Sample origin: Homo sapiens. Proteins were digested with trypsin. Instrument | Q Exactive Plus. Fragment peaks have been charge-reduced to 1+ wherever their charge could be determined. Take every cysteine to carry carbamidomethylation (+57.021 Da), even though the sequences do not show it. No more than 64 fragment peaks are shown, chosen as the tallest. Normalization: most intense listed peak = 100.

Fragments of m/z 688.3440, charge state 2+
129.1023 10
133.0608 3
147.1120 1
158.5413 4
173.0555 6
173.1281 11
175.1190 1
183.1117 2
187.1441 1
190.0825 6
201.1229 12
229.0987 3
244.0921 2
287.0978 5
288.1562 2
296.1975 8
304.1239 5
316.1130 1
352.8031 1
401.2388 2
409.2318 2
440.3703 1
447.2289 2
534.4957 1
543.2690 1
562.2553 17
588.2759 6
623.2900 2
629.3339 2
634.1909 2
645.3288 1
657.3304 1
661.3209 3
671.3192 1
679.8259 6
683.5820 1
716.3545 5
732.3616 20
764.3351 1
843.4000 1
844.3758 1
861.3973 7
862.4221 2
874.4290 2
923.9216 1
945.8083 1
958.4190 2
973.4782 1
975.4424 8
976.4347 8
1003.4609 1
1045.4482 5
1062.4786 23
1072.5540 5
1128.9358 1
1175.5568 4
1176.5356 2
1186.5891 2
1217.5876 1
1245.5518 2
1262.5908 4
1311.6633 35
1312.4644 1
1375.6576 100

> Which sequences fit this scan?
ISLSNESNKVNGN
How sure: high, 99%
Not ruled out: none in contention

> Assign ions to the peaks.
| m/z | ion |
|---|---|
| 133.0608 | y1 |
| 173.0555 | y2-NH3 |
| 173.1281 | a2 |
| 183.1117 | b2-H2O |
| 190.0825 | y2 |
| 201.1229 | b2 |
| 244.0921 | int. NE |
| 287.0978 | y3-NH3 |
| 288.1562 | int. SLS |
| 296.1975 | b3-H2O |
| 304.1239 | y3 |
| 401.2388 | b4 |
| 588.2759 | y11++ |
| 623.2900 | y12-NH3++ |
| 645.3288 | y6 |
| 679.8259 | precursor-NH3++ |
| 732.3616 | y7 |
| 843.4000 | y8-H2O |
| 844.3758 | y8-NH3 |
| 861.3973 | y8 |
| 958.4190 | y9-NH3 |
| 973.4782 | b9 |
| 975.4424 | y9 |
| 1045.4482 | y10-NH3 |
| 1062.4786 | y10 |
| 1072.5540 | b10 |
| 1175.5568 | y11 |
| 1186.5891 | b11 |
| 1245.5518 | y12-NH3 |
| 1262.5908 | y12 |

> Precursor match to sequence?
Error -0.3 ppm vs. calculated m/z 688.3442.

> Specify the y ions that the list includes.
y1, y2, y3, y6, y7, y8, y9, y10, y11 and y12.

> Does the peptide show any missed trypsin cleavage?
The number of missed sites is 1: after K9.

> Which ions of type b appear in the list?
b2, b4, b9, b10 and b11.